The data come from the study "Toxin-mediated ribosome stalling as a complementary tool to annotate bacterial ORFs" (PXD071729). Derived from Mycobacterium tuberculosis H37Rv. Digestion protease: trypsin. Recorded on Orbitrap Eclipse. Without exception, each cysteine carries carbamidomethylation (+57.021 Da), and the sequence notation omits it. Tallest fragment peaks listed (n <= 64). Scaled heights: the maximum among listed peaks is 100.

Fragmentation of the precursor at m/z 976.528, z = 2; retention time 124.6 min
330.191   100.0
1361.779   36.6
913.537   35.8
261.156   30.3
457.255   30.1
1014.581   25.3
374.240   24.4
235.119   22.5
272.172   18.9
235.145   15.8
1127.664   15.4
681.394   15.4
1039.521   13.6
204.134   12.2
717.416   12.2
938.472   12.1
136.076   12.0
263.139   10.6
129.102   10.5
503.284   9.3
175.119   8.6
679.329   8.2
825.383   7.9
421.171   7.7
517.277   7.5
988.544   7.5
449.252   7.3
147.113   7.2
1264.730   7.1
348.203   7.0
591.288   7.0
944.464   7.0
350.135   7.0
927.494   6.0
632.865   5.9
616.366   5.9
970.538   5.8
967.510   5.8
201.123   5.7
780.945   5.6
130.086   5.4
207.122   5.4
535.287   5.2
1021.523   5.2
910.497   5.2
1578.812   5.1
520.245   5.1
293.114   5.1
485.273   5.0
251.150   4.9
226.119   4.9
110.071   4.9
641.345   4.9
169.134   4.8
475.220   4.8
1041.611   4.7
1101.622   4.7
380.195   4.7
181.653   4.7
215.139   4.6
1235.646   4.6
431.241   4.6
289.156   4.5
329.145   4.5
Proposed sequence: VYEGAAPHLTPVTLELGGK
Est. probability: 99%
Mods: none | Calculated monoisotopic mass: 1951.0415 Da | Cleavages seen: 15 of 18 | Protein: Aldehyde dehydrogenase (Rv0147, P96824) | Residues: 240-258 | Observed mass: 1951.041 Da | Stretches of unproven order: V1-Y2, G4-A5, P11-V12
Ions assigned:
Imm-H: 110.07
y1-H2O: 129.10
y1-NH3: 130.09
Imm-Y: 136.08
y1: 147.11
internal VT: 201.12
y2: 204.13
internal PH-CO: 207.12
internal LT: 215.14
internal PH: 235.12
a2: 235.15
internal HL: 251.15
y3: 261.16
b2: 263.14
internal YE: 293.11
internal EGAA: 329.15
internal PHL: 348.20
internal YEG: 350.14
y4: 374.24
internal YEGA: 421.17
internal PHLT: 449.25
y5-H2O: 485.27
y5: 503.28
b5: 520.25
y6: 616.37
y12^2+: 632.87
y13^2+: 681.39
y7: 717.42
y16^2+: 780.95
b8: 825.38
y9: 913.54
b9: 938.47
precursor-H2O^2+: 967.51
y10: 1014.58
b10-H2O: 1021.52
b10: 1039.52
y11: 1127.66
b12: 1235.65
y12: 1264.73
y13: 1361.78
b15: 1578.81